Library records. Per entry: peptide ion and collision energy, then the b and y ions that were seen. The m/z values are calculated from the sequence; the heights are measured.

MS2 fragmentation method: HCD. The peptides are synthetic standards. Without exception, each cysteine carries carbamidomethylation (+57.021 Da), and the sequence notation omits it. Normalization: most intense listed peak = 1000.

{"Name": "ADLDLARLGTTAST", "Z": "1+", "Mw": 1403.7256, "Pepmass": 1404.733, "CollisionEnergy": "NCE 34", "mz": [300.1554, 415.1823, 528.2664, 599.3035, 755.4046, 806.4366, 990.5579, 1218.6688, 1285.6747], "intensity": [63, 169, 182, 91, 135, 59, 1000, 992, 70], "ann": ["b3", "b4", "b5", "b6", "b7", "y8", "y10", "y12", "b13"]}

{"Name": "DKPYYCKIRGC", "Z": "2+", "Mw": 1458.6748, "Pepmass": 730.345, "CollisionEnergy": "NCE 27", "mz": [179.0485, 236.0699, 244.1292, 341.1819, 392.1711, 478.7257, 504.2453, 505.2551, 560.2573, 608.7837, 612.8134, 633.3501, 641.3240, 667.3086, 672.8312, 793.3807, 827.3392, 955.4342, 956.4441, 1068.5183, 1119.5074, 1216.5602], "intensity": [5, 5, 48, 4, 29, 20, 10, 28, 26, 1000, 30, 30, 11, 13, 259, 73, 4, 4, 83, 8, 39, 195], "ann": ["y1", "y2", "b2", "b3", "y3", "y7++", "b4", "y4", "y8++", "y9++", "b9++", "y5", "b10++", "b5", "y10++", "y6", "b6", "b7", "y7", "b8", "y8", "y9"]}

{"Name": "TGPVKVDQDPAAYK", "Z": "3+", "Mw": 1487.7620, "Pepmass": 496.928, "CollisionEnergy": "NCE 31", "mz": [147.1128, 159.0764, 256.1292, 275.1552, 310.1761, 381.2133, 452.2504, 549.3031, 567.7931, 617.3273, 664.3301, 665.8537, 694.3644, 792.3887, 907.4156, 1006.4840], "intensity": [293, 393, 43, 282, 169, 83, 96, 1000, 319, 179, 135, 409, 443, 203, 145, 119], "ann": ["y1", "b2", "b3", "y5++", "y2", "y3", "y4", "y5", "y10++", "y11++", "y6", "y12++", "y13++", "y7", "y8", "y9"]}

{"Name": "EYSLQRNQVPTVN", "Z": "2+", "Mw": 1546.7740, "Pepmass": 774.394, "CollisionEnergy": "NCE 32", "mz": [133.0608, 232.1292, 293.1132, 333.1768, 380.1452, 430.2296, 446.2196, 493.2293, 510.2489, 529.2980, 559.7831, 608.3094, 658.8333, 771.3995, 777.3890, 891.4319, 927.5007, 1019.4905, 1055.5592, 1118.5588, 1168.6433, 1255.6753, 1316.6593, 1415.7278], "intensity": [131, 279, 43, 38, 24, 868, 23, 12, 122, 40, 60, 10, 25, 3, 41, 50, 38, 252, 49, 1000, 13, 39, 63, 15], "ann": ["y1", "y2", "b2", "y3", "b3", "y4", "b7++", "b4", "b8++", "y5", "b9++", "b10++", "b11++", "y7", "b6", "b7", "y8", "b8", "y9", "b9", "y10", "y11", "b11", "b12"]}

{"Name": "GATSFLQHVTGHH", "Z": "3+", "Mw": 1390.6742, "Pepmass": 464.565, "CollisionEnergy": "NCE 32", "mz": [129.0659, 156.0768, 230.1135, 293.1357, 317.1456, 344.1697, 350.1571, 408.1990, 451.2048, 464.2140, 464.7410, 538.2752, 550.2732, 550.2802, 577.2980, 581.7913, 618.8096, 632.3151, 687.3322, 815.3907, 928.4748, 1075.5432], "intensity": [229, 1000, 98, 54, 9, 182, 106, 64, 383, 12, 263, 401, 343, 343, 14, 392, 12, 204, 418, 92, 82, 27], "ann": ["b2", "y1", "b3", "y2", "b4", "y6++", "y3", "y7++", "y4", "b5", "y8++", "y9++", "y5", "b11++", "b6", "y10++", "b12++", "y11++", "y6", "y7", "y8", "y9"]}